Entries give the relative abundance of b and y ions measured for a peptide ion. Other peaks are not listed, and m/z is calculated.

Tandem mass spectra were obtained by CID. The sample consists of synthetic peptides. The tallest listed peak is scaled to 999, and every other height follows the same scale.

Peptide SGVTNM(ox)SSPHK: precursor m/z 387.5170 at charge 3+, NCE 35
142.59	1	y2(2+)
145.06	87	b2
147.11	21	y1
191.12	2	y3(2+)
234.63	6	y4(2+)
244.13	105	b3
278.15	10	y5(2+)
284.17	7	y2
345.18	20	b4
381.22	742	y3
408.69	92	y7(2+)
459.21	890	y8(2+)
459.22	890	b5
468.26	26	y4
507.72	26	b10(2+)
508.75	999	y9(2+)
537.26	394	y10(2+)
555.29	22	y5
606.26	5	b6
693.29	2	b7
702.32	8	y6
780.32	1	b8
816.37	5	y7
917.41	2	y8

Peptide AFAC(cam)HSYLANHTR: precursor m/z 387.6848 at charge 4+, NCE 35
138.41	1	y3(3+)
175.12	1	y1
176.43	1	y4(3+)
200.11	1	y5(3+)
207.12	2	y3(2+)
219.11	70	b2
237.80	1	y6(3+)
264.14	2	y4(2+)
276.17	2	y2
290.15	6	b3
292.16	1	y7(3+)
294.12	4	b5(2+)
299.66	2	y5(2+)
321.17	1	y8(3+)
337.64	2	b6(2+)
356.20	6	y6(2+)
366.85	14	y9(3+)
413.23	3	y3
419.17	1	b7(2+)
420.20	56	y10(3+)
424.86	2	b11(3+)
437.73	2	y7(2+)
443.88	999	y11(3+)
458.54	1	b12(3+)
475.71	2	b8(2+)
481.25	17	y8(2+)
492.90	202	y12(3+)
511.23	1	b9(2+)
527.27	4	y4
549.78	17	y9(2+)
587.24	1	b5
598.31	2	y5
629.79	3	y10(2+)
665.31	1	y11(2+)
674.27	1	b6
687.31	1	b12(2+)
711.39	1	y6
738.84	1	y12(2+)
874.45	1	y7
950.42	1	b8
961.48	1	y8
1021.46	1	b9

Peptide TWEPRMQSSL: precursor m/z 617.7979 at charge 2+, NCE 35
219.13	25	y2
288.13	484	b2
306.17	38	y3
361.19	4	y6(2+)
401.19	4	b6(2+)
409.71	9	y7(2+)
417.18	283	b3
434.22	25	y4
465.22	18	b7(2+)
474.23	38	y8(2+)
508.73	50	b8(2+)
514.23	33	b4
552.25	279	b9(2+)
565.27	113	y5
567.27	47	y9(2+)
670.33	23	b5
721.37	14	y6
801.37	54	b6
818.42	999	y7
929.43	144	b7
947.46	842	y8
1016.46	57	b8
1103.49	20	b9

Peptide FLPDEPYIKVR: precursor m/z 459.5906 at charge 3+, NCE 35
175.12	1	y1
201.64	1	y3(2+)
258.19	1	y4(2+)
261.16	147	b2
274.19	1	y2
358.21	1	b3
388.24	6	y6(2+)
402.28	1	y3
452.77	2	y7(2+)
473.24	1	b4
510.28	5	y8(2+)
515.37	1	y4
552.29	1	b9(2+)
558.81	999	y9(2+)
602.28	3	b5
615.35	3	y10(2+)
678.43	1	y5
699.33	1	b6
775.48	1	y6
904.53	1	y7
975.48	1	b8
1116.60	1	y9

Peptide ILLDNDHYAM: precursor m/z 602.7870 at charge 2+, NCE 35
221.10	24	y2
227.18	283	b2
340.26	49	b3
375.65	6	y6(2+)
384.16	14	y3
411.21	5	b7(2+)
433.16	2	y7(2+)
455.29	65	b4
489.70	190	y8(2+)
492.74	48	b8(2+)
521.22	36	y4
528.26	181	b9(2+)
546.24	90	y9(2+)
569.33	20	b5
636.24	33	y5
684.36	15	b6
750.29	112	y6
821.42	47	b7
865.31	316	y7
978.40	999	y8
984.48	57	b8
1055.52	200	b9
1091.48	72	y9

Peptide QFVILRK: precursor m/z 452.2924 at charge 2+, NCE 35
147.11	89	y1
265.19	50	y4(2+)
276.13	352	b2
303.21	117	y2
314.73	59	y5(2+)
375.20	297	b3
379.24	582	b6(2+)
388.26	125	y6(2+)
416.30	353	y3
488.29	47	b4
529.38	635	y4
601.37	26	b5
628.45	999	y5
757.47	129	b6
775.52	156	y6

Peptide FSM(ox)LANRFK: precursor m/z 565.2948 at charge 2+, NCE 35
235.11	120	b2
282.67	13	y4(2+)
294.18	197	y2
318.18	75	y5(2+)
382.14	197	b3
418.71	36	b7(2+)
448.24	589	y7(2+)
450.28	187	y3
491.76	624	y8(2+)
492.24	624	b8(2+)
495.23	186	b4
635.36	999	y5
680.31	18	b6
748.45	674	y6
836.41	292	b7
895.48	113	y7
982.51	35	y8
983.48	314	b8